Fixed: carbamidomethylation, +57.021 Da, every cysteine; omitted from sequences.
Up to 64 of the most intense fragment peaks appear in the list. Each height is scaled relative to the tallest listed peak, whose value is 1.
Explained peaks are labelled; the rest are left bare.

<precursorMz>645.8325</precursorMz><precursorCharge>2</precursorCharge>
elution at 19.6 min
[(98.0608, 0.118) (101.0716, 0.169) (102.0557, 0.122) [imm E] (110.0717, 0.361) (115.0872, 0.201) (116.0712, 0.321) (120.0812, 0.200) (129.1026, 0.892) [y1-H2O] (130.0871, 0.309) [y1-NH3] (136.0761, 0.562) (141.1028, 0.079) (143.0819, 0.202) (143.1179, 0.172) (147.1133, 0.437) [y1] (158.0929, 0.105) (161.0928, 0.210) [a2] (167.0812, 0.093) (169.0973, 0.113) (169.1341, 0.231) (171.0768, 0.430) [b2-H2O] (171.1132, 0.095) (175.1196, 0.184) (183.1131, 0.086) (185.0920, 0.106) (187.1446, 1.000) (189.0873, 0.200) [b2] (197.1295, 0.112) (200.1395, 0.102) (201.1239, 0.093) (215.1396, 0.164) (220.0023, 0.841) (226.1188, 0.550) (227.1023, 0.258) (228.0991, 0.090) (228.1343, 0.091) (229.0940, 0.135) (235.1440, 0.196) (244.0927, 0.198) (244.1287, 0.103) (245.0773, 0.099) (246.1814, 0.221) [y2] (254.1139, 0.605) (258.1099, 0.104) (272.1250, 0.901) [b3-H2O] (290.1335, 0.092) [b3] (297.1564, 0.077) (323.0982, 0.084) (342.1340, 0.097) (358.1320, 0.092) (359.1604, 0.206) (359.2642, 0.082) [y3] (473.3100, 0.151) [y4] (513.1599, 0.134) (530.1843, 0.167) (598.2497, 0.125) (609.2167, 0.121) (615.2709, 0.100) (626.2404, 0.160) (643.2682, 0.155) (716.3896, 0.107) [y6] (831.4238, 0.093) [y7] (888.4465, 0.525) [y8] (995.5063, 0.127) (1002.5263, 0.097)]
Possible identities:
  STTIGDENNIVK - 0.99
Mods: none
Formula: C53H91N15O22
Intensity explained: 33%
From protein: 26S proteasome regulatory subunit RPN1, putative (PF3D7_0205900, O96153)
Taxon: Plasmodium falciparum
Measured neutral mass: 1289.650 Da
Specificity: one end was not made by the enzyme
Order not fixed by the main ion series: S1-T2, E7-N8

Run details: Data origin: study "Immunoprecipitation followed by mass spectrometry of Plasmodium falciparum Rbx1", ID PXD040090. The sample was sourced from Plasmodium falciparum 3D7. Interaction partners of the Plasmodium falciparum RING-box protein Rbx1 were identified by Myc-Trap immunoprecipitation from parasites episomally expressing myc-tagged PfRbx1. Wild type D10 parasites processed the same way served as the control, with three experiments each. The sample: genotype: episomal PfRbx1-myc expression; treatment: Myc-Trap immunoprecipitation; extract: anti-Myc immunoprecipitate eluate. Enzymatic digestion was performed using trypsin. The fragmentation method was HCD, and the measurements were made on Q Exactive HF.